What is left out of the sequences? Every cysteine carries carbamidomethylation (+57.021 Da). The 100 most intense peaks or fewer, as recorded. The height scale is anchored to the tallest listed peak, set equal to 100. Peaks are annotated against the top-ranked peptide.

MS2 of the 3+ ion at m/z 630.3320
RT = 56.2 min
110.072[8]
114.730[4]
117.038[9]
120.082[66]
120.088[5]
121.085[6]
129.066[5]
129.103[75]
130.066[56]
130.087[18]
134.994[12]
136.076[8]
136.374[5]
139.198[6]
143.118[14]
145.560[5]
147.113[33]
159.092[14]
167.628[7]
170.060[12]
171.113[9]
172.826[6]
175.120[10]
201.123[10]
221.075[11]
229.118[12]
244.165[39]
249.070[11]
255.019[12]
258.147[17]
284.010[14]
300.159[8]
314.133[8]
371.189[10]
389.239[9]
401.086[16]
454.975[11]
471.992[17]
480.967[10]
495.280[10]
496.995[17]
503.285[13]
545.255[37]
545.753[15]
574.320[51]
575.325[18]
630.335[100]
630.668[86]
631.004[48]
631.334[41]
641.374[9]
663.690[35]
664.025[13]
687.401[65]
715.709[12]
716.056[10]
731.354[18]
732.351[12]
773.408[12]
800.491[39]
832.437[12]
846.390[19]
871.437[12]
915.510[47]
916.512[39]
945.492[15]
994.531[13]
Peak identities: 630.335 prec(3+), 630.668 prec(3+) 13C, 129.103 y(1)-H2O, 120.082 imm F, 687.401 y(6), 130.066 y(2)-NH3(2+), 574.320 y(5), 631.004 prec(3+) 13C2, 915.510 y(8), 631.334 prec(3+) 13C3, 800.491 y(7), 916.512 y(8) 13C, 545.255 b(9)(2+), 147.113 y(1), 846.390 b(7), 130.087 y(1)-NH3, 731.354 b(6), 575.325 y(5) 13C, 258.147 y(2)-H2O, 545.753 b(9)(2+) 13C, 503.285 y(4), 229.118 int DL, 201.123 int DL-CO, 389.239 y(3), 121.085 imm F 13C
Peptide call: FDRPTNDKDLLANIEK
Est. probability: 99%
Mods: none
Precursor mass error: +2.7 ppm
Matched intensity: 66%
Backbone bonds with an ion: 9 of 15
Order not shown by the fragments: F1-N6, I14-E15

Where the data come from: Species: Homo sapiens. Note that fragmentation was by HCD.